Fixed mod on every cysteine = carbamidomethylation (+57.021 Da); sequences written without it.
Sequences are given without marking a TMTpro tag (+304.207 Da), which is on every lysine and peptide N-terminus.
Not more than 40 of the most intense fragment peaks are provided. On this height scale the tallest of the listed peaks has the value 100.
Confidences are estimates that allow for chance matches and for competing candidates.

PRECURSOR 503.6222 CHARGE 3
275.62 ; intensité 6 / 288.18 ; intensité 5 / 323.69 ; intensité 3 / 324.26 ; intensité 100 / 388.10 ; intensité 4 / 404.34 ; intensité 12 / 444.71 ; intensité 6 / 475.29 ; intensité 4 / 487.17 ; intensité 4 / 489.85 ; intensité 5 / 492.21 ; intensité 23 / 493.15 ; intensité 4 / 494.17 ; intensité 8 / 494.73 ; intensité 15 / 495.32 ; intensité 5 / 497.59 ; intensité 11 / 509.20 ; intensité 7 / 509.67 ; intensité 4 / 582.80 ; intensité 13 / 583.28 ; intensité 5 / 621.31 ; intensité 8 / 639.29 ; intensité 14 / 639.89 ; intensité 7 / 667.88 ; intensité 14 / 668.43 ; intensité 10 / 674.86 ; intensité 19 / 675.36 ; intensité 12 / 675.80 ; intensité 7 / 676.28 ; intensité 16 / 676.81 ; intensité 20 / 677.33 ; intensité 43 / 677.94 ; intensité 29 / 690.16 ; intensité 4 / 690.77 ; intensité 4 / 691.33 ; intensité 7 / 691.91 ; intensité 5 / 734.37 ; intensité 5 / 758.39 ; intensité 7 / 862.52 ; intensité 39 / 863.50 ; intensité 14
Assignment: RADGALEFLGR
ID confidence: 99%
Alternative assignments: none
Modified residues: only the fixed ones
Calculated mass: 1507.8432 Da
Explained intensity: 49%
Bond coverage: 7 of 10
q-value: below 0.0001
Protein match: Carrier domain-containing protein (KY5_2298c, A0A291Q723)
Neutral mass: 1507.845 Da
Order not fixed by the main ion series: R1-D3, G4-A5
Peak assignments:
- 324.26: b3^2
- 444.71: b6^2
- 475.29: y4-17
- 492.21: y4
- 493.15: y4 M+1
- 497.59: p-18^3
- 509.20: b7^2
- 582.80: b8^2
- 621.31: y5
- 639.29: b9^2
- 667.88: b10^2
- 734.37: y6
- 862.52: y8
- 863.50: y8 M+1

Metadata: Sample: Streptomyces formicae. Recorded for this sample: material: whole-cell biomass; medium: SFM agar; time: 5 days growth. Digestion enzyme: trypsin. The mass spectrometer used was Orbitrap Eclipse, with CID as the fragmentation method. MS2 resolution: low (0.5 m/z tolerance).